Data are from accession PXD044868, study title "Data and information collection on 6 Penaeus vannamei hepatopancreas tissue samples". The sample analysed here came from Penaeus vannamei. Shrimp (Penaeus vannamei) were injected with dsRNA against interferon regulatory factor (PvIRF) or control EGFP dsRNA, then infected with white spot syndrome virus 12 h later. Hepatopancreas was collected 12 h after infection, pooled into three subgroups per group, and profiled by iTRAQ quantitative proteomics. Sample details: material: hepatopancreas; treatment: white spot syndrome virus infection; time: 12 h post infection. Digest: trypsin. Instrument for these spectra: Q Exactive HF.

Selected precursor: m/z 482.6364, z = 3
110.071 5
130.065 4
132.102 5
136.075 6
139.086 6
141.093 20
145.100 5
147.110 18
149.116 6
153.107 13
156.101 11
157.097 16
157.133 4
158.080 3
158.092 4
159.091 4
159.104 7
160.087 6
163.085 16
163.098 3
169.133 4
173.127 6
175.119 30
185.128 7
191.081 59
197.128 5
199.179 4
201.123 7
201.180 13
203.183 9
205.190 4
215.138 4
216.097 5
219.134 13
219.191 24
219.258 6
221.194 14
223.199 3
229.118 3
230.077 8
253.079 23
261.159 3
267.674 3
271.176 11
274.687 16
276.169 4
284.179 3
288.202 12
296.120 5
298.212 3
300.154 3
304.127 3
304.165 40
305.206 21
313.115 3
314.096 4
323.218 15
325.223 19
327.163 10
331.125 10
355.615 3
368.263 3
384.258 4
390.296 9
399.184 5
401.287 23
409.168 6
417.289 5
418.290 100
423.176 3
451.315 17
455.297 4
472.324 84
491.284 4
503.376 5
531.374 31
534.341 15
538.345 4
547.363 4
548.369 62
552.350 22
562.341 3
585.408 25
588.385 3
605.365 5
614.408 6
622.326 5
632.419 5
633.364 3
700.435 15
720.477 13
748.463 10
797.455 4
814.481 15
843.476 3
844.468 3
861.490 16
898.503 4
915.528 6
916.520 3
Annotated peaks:
* 175.119 = y1
* 288.202 = y2
* 401.287 = y3
* 472.324 = y4
* 585.408 = y5
* 700.435 = y6
* 814.481 = y7
* 915.528 = y8
* 418.290 = b1
* 531.374 = b2
* 632.419 = b3
* 861.490 = b5
* 158.092 = y1-NH3
* 271.176 = y2-NH3
* 384.258 = y3-NH3
* 455.297 = y4-NH3
* 797.455 = y7-NH3
* 898.503 = y8-NH3
* 614.408 = b3-H2O
* 843.476 = b5-H2O
* 844.468 = b5-NH3
* 390.296 = a1
* 503.376 = a2
* 298.212 = internal IAL
* 300.154 = internal DIA
* 313.115 = internal TND-H2O
* 331.125 = internal TND
ID: (itraq8)-LLTNDIALIR
Confidence: tentative, 50%
Runners-up: (itraq8)-LLTNDLALIR (tentative, 50%)